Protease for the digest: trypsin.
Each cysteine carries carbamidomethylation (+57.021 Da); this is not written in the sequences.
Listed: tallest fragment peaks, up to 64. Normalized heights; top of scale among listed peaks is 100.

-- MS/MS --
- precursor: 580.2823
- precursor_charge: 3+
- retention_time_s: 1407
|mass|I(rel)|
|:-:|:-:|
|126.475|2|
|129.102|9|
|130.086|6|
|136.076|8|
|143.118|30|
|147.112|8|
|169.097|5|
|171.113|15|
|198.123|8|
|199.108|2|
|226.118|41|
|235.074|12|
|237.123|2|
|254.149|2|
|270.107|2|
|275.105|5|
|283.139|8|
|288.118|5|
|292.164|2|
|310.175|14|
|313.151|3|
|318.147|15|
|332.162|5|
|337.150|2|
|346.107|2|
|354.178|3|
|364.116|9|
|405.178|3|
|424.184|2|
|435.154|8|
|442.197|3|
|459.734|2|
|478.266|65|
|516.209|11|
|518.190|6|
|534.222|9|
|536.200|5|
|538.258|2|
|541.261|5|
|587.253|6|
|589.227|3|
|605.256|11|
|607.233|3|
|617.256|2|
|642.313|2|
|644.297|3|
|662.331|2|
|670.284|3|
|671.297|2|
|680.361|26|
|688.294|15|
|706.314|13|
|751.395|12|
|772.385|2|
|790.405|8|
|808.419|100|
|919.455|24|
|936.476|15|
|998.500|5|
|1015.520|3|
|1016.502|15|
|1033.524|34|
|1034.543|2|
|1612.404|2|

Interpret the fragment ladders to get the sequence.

The 3+ precursor ion, m/z 580.2823, has neutral mass 1737.825 Da.

In the y series, reading runs from the C-terminus and begins at water plus a proton (19.018):
y1 147.112: +128.094 = K
y2 310.175: +163.063 = Y
y4 478.266: +168.091 = a gap, perhaps A + P
y6 680.361: +202.095 = a gap, perhaps A + M, or T + T
y7 751.395: +71.034 = A
y8 808.419: +57.024 = G
y9 936.476: +128.057 = Q
y10 1033.524: +97.048 = P
Whole peptide (MH+) minus the last y ion: 705.31 = a gap, left open

b series, N-terminal end first, starting from the mass of a proton (1.007):
b2 171.113: +170.106 = a gap, perhaps A + V, or G + L/I
b3 318.147: +147.034 = M(+15.99)
b4 405.178: +87.031 = S
b5 534.222: +129.044 = E
b6 605.256: +71.034 = A
b7 706.314: +101.058 = T

What the steps support is <170.106>M[+15.9949]SEATPQGA<202.095><168.091>YK; they leave the rest open.

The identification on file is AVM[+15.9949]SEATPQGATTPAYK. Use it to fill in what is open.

AV weighs 170.106, for the gap of 170.106.
TT weighs 202.095, for the gap of 202.095.
PA weighs 168.090, for the gap of 168.091.
Calculated mass 1737.824 Da; observed 1737.825 Da.

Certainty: 0.99
Annotated peaks: y1+ = 147.112, y2+ = 310.175, y4+ = 478.266, y6+ = 680.361, y7+ = 751.395, y8+ = 808.419, y9+ = 936.476, y10+ = 1033.524, b2+ = 171.113, b3+ = 318.147, b4+ = 405.178, b5+ = 534.222, b6+ = 605.256, b7+ = 706.314, y1-H2O+ = 129.102, y1-NH3+ = 130.086, y2-H2O+ = 292.164, y8-H2O+ = 790.405, y9-NH3+ = 919.455, y9-H2O++ = 459.734, y10-H2O+ = 1015.520, y10-NH3+ = 1016.502, b3-CH4SO+ = 254.149, b5-H2O+ = 516.209, b6-CH4SO+ = 541.261, b6-H2O+ = 587.253, b7-H2O+ = 688.294, a2+ = 143.118, PA internal = 169.097, PQ-CO internal = 198.123, TP internal = 199.108, PQ internal = 226.118, M[+15.9949]S internal = 235.074, SEA-H2O internal = 270.107, PQG internal = 283.139, SEA internal = 288.118, PAY internal = 332.162, M[+15.9949]SE-H2O internal = 346.107, PQGA internal = 354.178, M[+15.9949]SE internal = 364.116, M[+15.9949]SEA internal = 435.154, Imm-Y = 136.076